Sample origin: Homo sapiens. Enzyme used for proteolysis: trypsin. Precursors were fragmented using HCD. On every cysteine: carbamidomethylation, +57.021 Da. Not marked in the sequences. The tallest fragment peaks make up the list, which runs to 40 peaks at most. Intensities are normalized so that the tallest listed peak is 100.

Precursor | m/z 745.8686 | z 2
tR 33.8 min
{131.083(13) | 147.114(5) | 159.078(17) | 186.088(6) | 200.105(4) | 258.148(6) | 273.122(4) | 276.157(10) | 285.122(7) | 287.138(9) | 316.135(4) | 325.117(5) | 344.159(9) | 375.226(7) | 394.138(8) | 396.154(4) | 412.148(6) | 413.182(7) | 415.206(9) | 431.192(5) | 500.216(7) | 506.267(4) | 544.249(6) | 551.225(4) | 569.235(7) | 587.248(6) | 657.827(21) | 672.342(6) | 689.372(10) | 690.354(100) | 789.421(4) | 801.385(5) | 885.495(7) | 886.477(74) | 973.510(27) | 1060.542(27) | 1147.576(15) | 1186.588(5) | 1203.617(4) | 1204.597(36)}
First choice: SAQGSSSPVPSMVQ(deam)K, 0.99
Chemical formula: C61H103N17O24S | Calculated mass: 1489.7083 Da | Error: +9.6 ppm | Intensity explained: 88% | Organism: Homo sapiens | Measured neutral mass: 1489.723 Da | Order taken from the database: S1-A2, P10-S11
Fragment annotation: 131.083 -> a_2; 147.114 -> y_1; 159.078 -> b_2; 186.088 -> int. QG; 200.105 -> int. AQ; 258.148 -> y_2-H2O; 273.122 -> int. QGS; 276.157 -> y_2; 287.138 -> b_3; 316.135 -> int. PSM; 344.159 -> b_4; 375.226 -> y_3; 413.182 -> b_5-H2O; 415.206 -> int. VPSM; 431.192 -> b_5; 500.216 -> b_6-H2O; 506.267 -> y_4; 544.249 -> int. PSMVQ(deam); 587.248 -> b_7-H2O; 657.827 -> y_13-H2O^2; 672.342 -> y_6-H2O; 690.354 -> y_6; 789.421 -> y_7; 801.385 -> b_9; 886.477 -> y_8; 973.510 -> y_9; 1060.542 -> y_10; 1147.576 -> y_11; 1186.588 -> y_12-H2O; 1204.597 -> y_12